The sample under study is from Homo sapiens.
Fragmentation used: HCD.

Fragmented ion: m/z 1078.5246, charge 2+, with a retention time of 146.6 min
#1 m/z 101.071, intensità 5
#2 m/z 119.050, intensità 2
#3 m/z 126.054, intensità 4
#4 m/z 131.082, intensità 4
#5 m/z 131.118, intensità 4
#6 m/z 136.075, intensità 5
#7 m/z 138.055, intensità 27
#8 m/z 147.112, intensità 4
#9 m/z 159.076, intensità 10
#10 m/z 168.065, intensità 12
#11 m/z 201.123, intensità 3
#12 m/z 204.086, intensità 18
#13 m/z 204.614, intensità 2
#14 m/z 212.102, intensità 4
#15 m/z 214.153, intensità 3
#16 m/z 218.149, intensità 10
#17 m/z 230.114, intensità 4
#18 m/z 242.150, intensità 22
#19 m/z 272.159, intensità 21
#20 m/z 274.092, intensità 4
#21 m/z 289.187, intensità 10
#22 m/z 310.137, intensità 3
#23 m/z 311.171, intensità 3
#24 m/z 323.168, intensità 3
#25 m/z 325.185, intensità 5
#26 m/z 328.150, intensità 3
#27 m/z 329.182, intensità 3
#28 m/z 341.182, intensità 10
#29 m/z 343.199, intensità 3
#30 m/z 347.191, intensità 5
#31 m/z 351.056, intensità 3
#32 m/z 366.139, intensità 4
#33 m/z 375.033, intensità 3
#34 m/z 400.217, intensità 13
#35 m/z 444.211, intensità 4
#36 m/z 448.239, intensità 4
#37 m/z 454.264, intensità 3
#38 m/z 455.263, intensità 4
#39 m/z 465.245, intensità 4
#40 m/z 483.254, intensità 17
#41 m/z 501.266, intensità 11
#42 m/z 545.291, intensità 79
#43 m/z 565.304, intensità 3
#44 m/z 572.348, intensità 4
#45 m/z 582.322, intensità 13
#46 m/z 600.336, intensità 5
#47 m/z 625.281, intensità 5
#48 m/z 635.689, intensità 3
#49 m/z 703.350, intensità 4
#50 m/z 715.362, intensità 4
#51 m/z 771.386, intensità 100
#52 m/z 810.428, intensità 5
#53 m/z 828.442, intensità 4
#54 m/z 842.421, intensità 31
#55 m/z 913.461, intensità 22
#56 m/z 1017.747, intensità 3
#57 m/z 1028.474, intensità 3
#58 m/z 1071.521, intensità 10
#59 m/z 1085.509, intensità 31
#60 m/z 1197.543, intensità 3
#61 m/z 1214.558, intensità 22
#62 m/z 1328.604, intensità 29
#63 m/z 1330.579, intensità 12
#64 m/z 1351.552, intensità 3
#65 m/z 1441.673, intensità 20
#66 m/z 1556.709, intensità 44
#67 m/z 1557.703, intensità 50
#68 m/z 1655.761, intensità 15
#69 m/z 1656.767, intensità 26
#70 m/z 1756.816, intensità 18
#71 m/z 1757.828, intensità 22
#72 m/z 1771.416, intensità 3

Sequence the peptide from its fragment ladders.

Neutral precursor mass: 2155.035 Da, from m/z 1078.5246 at charge 2+.

y ladder, read from the C-terminal end, beginning with water plus a proton (19.018):
y1 147.112: +128.094 = K
y2 218.149: +71.037 = A
y3 347.191: +129.042 = E
y4 448.239: +101.048 = T
y5 545.291: +97.052 = P
y7 771.386: +226.095 = a gap consistent with E + P
y8 842.421: +71.035 = A
y9 913.461: +71.040 = A
y10 1028.474: +115.013 = D
y11 1085.509: +57.035 = G
y12 1214.558: +129.049 = E
y13 1328.604: +114.046 = N
y14 1441.673: +113.069 = L/I
y15 1556.709: +115.036 = D
y16 1655.761: +99.052 = V
y17 1756.816: +101.055 = T
MH+ exceeds the last y ion by 399.23, corresponding to a gap that this step does not resolve

Reading the b ions from the N-terminus, with a proton (1.007) as the start:
b2 159.076: +158.069 = a gap consistent with A + S, or G + T
b3 272.159: +113.083 = L/I
b4 400.217: +128.058 = Q
b5 501.266: +101.049 = T
b6 600.336: +99.070 = V
b7 715.362: +115.026 = D
b8 828.442: +113.080 = L/I
b10 1071.521: +243.079 = a gap consistent with D + Q, or E + N

Result: [gap 158.069]LQTVDLNEGDAA[gap 226.095]PTEAK, incomplete where a mass is shown. L = Leu or Ile.

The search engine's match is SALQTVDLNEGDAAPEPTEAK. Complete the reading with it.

SA accounts for the 158.069 gap (calc. 158.069).
PE accounts for the 226.095 gap (calc. 226.095).
Whole peptide: calculated 2155.028 Da, measured 2155.035.

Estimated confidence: almost certain
Fragment annotation:
- y1 +K, 147.112
- y2 +A, 218.149
- y3 +E, 347.191
- y4 +T, 448.239
- y5 +P, 545.291
- y7 +PE, 771.386
- y8 +A, 842.421
- y9 +A, 913.461
- y10 +D, 1028.474
- y11 +G, 1085.509
- y12 +E, 1214.558
- y13 +N, 1328.604
- y14 +L, 1441.673
- y15 +D, 1556.709
- y16 +V, 1655.761
- y17 +T, 1756.816
- b2 +SA, 159.076
- b3 +L, 272.159
- b4 +Q, 400.217
- b5 +T, 501.266
- b6 +V, 600.336
- b7 +D, 715.362
- b8 +L, 828.442
- b10 +NE, 1071.521
- y2-NH3, 201.123
- y3-H2O, 329.182
- b5-H2O, 483.254
- b6-H2O, 582.322
- b8-H2O, 810.428
- a2, 131.082
- int QT-H2O, 212.102
- int LQ-CO, 214.153
- int QT, 230.114
- int LQ, 242.150
- int EPT-H2O, 310.137
- int LQT-H2O, 325.185
- int EPT, 328.150
- int LQT, 343.199
- int QTVD, 444.211
- int PEPTEA, 625.281
- immonium Q, 101.071
- y15 isotope, 1557.703
- y16 isotope, 1656.767
- y17 isotope, 1757.828